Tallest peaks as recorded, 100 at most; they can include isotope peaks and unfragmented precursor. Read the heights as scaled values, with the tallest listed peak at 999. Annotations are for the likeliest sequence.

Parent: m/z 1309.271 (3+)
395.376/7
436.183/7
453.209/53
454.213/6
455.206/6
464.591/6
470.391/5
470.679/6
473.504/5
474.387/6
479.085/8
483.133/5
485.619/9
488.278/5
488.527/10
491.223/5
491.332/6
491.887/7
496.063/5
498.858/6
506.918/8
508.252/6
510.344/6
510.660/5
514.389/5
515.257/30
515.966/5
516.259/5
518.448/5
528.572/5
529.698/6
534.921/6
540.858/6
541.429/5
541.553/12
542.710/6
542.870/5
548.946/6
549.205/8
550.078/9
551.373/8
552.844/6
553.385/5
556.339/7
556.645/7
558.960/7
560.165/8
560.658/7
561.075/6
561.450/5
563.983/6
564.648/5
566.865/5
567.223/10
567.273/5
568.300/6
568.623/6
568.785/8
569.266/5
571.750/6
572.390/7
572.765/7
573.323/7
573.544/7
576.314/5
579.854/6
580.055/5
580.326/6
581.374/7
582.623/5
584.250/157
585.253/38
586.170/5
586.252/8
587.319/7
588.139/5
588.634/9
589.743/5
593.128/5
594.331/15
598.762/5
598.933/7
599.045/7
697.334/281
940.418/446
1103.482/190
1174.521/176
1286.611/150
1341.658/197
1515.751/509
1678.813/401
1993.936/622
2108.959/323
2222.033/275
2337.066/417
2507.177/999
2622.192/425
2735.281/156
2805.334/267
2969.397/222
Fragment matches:
* 515.257 = y4
* 1515.751 = y15
* 1678.813 = y16 +Y
* 1993.936 = y18 +WE
* 2108.959 = y19 +D
* 2222.033 = y20 +I
* 2337.066 = y21 +D
* 2507.177 = y23 +GI
* 2622.192 = y24 +D
* 2735.281 = y25 +L
* 2969.397 = y27 +YA
* 453.209 = b4-NH3
* 584.250 = b5-NH3
* 697.334 = b6-NH3
* 940.418 = b8-NH3
* 1103.482 = b9-NH3
* 1174.521 = b10-NH3
* 1286.611 = b11-H2O
* 454.213 = b4-NH3 iso1
* 516.259 = y4 iso1
* 585.253 = b5-NH3 iso1
* 586.252 = b5-NH3 iso2
Rank 1: QVNQMINEYALDGIDIDWEYPGSSASGITSRPQDR
P(correct): 90%
Modifications: none; Formula: C168H257N47O60S; Intensity explained: 86%; Taxon: Clostridioides difficile; Precursor neutral mass: 3924.791 Da

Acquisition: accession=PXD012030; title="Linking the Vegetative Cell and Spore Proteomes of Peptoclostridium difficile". Derived from Clostridioides difficile 630. Sample conditions: strain: 630; method: 15N metabolic labelling; ZIC-HILIC fractionation; nanoLC FT-ICR MS/MS. The protease here was trypsin.